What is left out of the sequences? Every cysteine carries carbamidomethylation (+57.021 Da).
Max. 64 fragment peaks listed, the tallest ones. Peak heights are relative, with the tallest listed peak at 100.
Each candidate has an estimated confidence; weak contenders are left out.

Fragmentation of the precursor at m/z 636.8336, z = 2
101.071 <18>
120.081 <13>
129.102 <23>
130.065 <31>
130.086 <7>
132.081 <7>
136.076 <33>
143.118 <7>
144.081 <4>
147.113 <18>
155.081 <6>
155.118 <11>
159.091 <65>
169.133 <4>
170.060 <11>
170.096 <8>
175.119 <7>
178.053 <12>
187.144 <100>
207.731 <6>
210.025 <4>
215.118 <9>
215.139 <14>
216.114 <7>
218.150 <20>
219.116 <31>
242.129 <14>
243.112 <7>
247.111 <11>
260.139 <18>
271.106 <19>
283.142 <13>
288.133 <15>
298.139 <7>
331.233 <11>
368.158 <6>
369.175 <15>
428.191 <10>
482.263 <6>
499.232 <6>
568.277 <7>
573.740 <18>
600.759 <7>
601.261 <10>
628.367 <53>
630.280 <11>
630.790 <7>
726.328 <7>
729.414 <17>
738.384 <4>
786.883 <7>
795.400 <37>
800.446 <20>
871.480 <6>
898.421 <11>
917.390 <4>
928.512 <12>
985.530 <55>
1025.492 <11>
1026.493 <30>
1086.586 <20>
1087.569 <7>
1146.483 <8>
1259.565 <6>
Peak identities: y1+ at 147.113; y3+ at 331.233; y6+ at 628.367; y7+ at 729.414; y8+ at 800.446; y9+ at 871.480; y10+ at 928.512; y11+ at 985.530; y12+ at 1086.586; b2+ at 288.133; y1-H2O+ at 129.102; y1-NH3+ at 130.086; a2+ at 260.139; internal-PAE at 298.139; internal-PAEA at 369.175; internal-PAEAI at 482.263; imm(W) at 159.091
Plausible peptides: {"WTGGAATPAEAIK": "99%"}
Share of listed intensity explained: 37% | Species: Amycolatopsis mediterranei | Observed mass: 1271.653 Da

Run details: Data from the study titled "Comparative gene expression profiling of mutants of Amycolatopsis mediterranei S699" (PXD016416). The sample under study is from Amycolatopsis mediterranei S699. Sample conditions: material: cells. Protein digestion was performed with trypsin. The data come from Q Exactive.